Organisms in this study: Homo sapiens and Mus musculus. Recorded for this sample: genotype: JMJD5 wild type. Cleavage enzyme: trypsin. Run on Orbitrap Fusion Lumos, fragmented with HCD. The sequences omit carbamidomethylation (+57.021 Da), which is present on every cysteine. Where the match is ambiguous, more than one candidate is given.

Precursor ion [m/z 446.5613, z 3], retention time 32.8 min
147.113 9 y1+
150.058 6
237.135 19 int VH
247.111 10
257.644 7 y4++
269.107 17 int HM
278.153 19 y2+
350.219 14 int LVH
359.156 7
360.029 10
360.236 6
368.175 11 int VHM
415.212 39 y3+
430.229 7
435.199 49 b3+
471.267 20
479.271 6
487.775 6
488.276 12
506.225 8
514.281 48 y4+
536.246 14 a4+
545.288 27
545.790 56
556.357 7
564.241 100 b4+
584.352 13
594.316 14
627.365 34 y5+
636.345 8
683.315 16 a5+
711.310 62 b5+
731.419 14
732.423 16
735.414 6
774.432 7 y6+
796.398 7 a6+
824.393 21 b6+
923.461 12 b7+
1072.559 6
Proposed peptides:
- RYDEFLVHMK (very strong, 99%)
Modifications: none; Molecular formula: C61H92N16O16S; Calculated mass: 1336.6598 Da; Mass error: +1.7 ppm; Backbone bonds with an ion: 7 of 9; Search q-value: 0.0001; Species: Homo sapiens